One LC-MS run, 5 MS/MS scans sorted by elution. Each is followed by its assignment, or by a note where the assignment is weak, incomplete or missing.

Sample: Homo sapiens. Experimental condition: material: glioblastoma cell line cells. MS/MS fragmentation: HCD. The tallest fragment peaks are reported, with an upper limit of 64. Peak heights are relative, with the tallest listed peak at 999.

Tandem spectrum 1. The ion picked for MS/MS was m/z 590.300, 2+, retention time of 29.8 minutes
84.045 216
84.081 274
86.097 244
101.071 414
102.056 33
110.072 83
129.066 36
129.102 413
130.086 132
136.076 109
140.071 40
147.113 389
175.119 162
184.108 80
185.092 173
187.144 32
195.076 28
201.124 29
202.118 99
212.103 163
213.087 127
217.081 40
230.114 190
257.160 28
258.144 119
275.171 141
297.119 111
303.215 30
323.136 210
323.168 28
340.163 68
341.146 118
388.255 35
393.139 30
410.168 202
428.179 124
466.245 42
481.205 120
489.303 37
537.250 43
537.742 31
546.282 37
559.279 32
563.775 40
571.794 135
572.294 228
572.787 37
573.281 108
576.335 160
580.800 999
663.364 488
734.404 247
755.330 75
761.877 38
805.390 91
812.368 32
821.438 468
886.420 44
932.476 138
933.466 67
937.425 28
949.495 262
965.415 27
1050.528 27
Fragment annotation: y1 +K (147.11), y2 +Q (275.17), y3 +L (388.26), y4 +T (489.30), y5 +S (576.34), y6 +S (663.36), y7 +A (734.40), y8 +S (821.44), y9 +Q (949.50), b2 +QT (230.11), y1-H2O (129.10), y1-NH3 (130.09), y2-H2O (257.16), y2-NH3 (258.14), y9-NH3 (932.48), y9-H2O^2 (466.25), b2-H2O (212.10), b2-NH3 (213.09), b3-H2O (340.16), b3-NH3 (341.15), b4-NH3 (428.18), b9-H2O (886.42), a1 (101.07), a2 (202.12), prec-H2O^2 (580.80), Q-NH3 immonium (84.05), K-NH3 immonium (84.08), L/I immonium (86.10)
Best hit: QTQSASSTLQK at M+1 - 90%

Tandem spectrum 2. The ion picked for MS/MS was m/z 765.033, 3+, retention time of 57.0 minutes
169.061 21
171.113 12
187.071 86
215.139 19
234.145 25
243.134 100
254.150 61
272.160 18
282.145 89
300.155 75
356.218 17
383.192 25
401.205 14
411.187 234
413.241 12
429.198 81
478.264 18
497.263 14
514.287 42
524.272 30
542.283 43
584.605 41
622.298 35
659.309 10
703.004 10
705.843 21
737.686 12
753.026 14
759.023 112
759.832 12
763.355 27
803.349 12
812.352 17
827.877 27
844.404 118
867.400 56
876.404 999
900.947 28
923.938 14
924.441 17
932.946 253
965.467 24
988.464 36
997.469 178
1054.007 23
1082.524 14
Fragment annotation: y2 +SK (234.15), y11^2 (705.84), y12^2 +D (763.36), y13^2 +E (827.88), y14^2 +P (876.40), y15^2 +L (932.95), y16^2 +E (997.47), y17^2 +L (1054.01), y17^3 (703.00), y18^2 +G (1082.52), b2 +EG (187.07), b3 +L (300.16), b4 +E (429.20), b5 +L (542.28), y14-CH4SO^2 (844.40), y14-H2O^2 (867.40), y15-CH4SO^2 (900.95), y15-H2O^2 (923.94), y15-NH3^2 (924.44), y16-CH4SO^2 (965.47), y16-H2O^2 (988.46), b2-H2O (169.06), b3-H2O (282.15), b4-H2O (411.19), b5-H2O (524.27), a3 (272.16), a4 (401.21), a5 (514.29), prec-H2O^3 (759.02), internal GL (171.11), internal LE-CO (215.14), internal LE (243.13), internal LEL (356.22), internal GLEL (413.24)
Best hit: EGLELPEDEEEKKKM(+15.99)EESK - 99%

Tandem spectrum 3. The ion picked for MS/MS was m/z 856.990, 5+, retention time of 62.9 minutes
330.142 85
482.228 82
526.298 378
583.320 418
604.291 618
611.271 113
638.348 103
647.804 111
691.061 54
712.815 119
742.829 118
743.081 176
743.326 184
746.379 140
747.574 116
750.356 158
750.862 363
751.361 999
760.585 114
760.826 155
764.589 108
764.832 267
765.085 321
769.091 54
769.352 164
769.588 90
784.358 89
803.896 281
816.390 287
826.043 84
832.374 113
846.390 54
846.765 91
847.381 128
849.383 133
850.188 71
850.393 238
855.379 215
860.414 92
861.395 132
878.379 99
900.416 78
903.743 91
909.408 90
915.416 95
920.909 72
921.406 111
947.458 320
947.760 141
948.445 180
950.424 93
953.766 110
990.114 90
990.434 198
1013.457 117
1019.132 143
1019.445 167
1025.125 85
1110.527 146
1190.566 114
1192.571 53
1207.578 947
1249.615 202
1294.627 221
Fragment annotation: y5 (526.30), y6 +G (583.32), y7 +Y (746.38), y8 +N (860.41), y9 +S (947.46), y10 +Y (1110.53), y11 +P (1207.58), y11^2 (604.29), y12 +S (1294.63), y12^2 (647.80), y15^2 +YNQ (850.39), y36^5 (784.36), b25^3 (915.42), b28^3 +NQS (1025.13), y18-NH3^2 (1013.46), b11-H2O (1190.57), internal NQS (330.14)
Best hit: QPHGGQQKPSYGSGYQSHQGQQQSYNQSPYSNYGPPQGK at M+1 - 10%; alternatively QPHGGQQKPSYGSGYQSHQGQQQSYN(+0.98)QSPYSNYGPPQGK - 10%; alternatively QPHGGQQKPSYGSGYQSHQGQQQ(+0.98)SYNQSPYSNYGPPQGK - 10%; alternatively QPHGGQQKPSYGSGYQ(+0.98)SHQGQQQSYNQSPYSNYGPPQGK - 10%

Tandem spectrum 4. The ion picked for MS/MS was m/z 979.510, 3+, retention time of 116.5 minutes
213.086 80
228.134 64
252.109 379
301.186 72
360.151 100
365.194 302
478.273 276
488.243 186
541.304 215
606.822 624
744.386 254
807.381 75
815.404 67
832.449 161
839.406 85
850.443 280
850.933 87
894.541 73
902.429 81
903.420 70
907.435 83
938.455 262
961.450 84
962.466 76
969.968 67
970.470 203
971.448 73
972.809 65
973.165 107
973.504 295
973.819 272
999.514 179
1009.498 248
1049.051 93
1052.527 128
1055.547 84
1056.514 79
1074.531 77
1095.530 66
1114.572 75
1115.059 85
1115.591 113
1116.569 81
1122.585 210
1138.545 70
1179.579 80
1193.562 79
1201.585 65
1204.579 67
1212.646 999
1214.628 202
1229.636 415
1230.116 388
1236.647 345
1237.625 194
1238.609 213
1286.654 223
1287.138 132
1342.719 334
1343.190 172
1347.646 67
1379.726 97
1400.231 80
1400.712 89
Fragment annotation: y5 (541.30), y10 (1115.59), y11 +P (1212.65), y11^2 (606.82), y15^2 (850.44), y18^2 +ALN (999.51), y19^2 +V (1049.05), y20^2 +M (1114.57), y22^2 +TE (1229.64), y24^2 +LI (1342.72), b2 +HN (252.11), b3 +L (365.19), b4 +I (478.27), b7 +TEM (839.41), b9 +VA (1009.50), b10 +L (1122.59), b11 +N (1236.65), b19^2 (1052.53), b22-H2O^2 (1237.63), b23-NH3^2 (1286.65), prec-H2O^3 (973.17), prec-NH3^3 (973.50), internal PD (213.09), internal NL (228.13)
Best hit: HNLITEMVALNPDFKPPADYKPPATR at M+1 - 65%; alternatively HNLITEMVALN(+0.98)PDFKPPADYKPPATR - 25%

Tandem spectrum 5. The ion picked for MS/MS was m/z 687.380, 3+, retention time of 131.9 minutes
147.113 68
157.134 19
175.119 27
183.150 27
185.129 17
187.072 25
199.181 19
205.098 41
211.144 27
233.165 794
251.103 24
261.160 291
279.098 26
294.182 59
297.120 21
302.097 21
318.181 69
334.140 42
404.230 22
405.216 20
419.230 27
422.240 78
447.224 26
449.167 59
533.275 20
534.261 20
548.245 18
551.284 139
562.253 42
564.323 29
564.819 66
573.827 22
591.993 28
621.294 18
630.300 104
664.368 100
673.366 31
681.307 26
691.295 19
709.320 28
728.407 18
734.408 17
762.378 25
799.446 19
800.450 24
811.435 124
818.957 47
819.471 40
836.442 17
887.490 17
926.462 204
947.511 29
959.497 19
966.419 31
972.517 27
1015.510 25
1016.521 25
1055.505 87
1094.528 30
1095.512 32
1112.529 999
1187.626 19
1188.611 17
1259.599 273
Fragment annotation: y1 +K (147.11), y2 +F (294.18), y3 +Q (422.24), y4 +E (551.28), y5 +I (664.37), y6 +F (811.44), y7 +D (926.46), y8 +E (1055.51), y9 +G (1112.53), y10 +F (1259.60), y10^2 (630.30), y3-H2O (404.23), y3-NH3 (405.22), y4-H2O (533.28), y4-NH3 (534.26), y10-H2O^2 (621.29), internal GE (187.07), internal FG (205.10), internal IF-CO (233.17), internal IF (261.16), internal GED (302.10), internal IFG (318.18), internal FGE (334.14), internal IFGE (447.22), internal FGED (449.17)
Best hit: (+42.01)-KLLYKIFGEDFIEQFK - 98%